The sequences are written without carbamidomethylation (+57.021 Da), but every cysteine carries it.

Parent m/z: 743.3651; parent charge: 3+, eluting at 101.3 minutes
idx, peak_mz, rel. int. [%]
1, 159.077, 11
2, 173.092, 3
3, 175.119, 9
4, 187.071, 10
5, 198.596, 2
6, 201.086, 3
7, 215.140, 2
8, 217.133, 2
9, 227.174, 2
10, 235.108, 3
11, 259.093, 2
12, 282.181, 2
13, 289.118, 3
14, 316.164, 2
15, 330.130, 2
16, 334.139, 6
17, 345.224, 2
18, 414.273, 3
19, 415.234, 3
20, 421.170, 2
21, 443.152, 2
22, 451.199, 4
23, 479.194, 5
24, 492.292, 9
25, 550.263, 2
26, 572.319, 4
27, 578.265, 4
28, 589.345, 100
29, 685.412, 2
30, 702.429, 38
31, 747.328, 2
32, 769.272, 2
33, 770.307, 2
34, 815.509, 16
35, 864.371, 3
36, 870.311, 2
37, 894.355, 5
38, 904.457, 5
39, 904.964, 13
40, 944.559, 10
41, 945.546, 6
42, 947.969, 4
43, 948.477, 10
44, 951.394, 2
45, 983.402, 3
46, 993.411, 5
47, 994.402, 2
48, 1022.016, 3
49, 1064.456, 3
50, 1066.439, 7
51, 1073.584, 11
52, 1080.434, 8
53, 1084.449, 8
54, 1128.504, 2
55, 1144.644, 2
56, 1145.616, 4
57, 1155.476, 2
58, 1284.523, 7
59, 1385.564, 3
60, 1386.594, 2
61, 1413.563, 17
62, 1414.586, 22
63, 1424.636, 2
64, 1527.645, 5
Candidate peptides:
  DAFSPNDTLTAEEILPFAVR with a sodium ion in place of a proton (+21.982 Da) (unlocalised), fairly confident
Species: Sordaria macrospora
Measured neutral mass: 2227.073 Da
Peak annotations: 159.08 = a2 | 173.09 = int(TA) | 175.12 = y1 | 187.07 = b2 | 201.09 = int(AE) | 215.14 = int(TL) | 227.17 = int(IL) | 235.11 = int(FS) | 259.09 = int(EE) | 316.16 = int(PFA) | 330.13 = int(AEE) | 334.14 = b3 | 345.22 = y3 | 415.23 = int(PFAV) | 421.17 = b4 | 492.29 = y4 | 572.32 = y5-NH3 | 589.35 = y5 | 685.41 = y6-NH3 | 702.43 = y6 | 769.27 = b7 | 815.51 = y7 | 870.31 = b8 | 904.46 = y16++ | 944.56 = y8 | 947.97 = y17++ | 983.40 = b9 | 1066.44 = b10-H2O | 1073.58 = y9 | 1084.45 = b10 | 1144.64 = y10 | 1155.48 = b11 | 1284.52 = b12 | 1413.56 = b13

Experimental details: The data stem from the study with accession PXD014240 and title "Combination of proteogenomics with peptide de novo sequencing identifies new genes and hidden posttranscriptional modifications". The sample was sourced from Sordaria macrospora. Proteins were subjected to digestion with trypsin.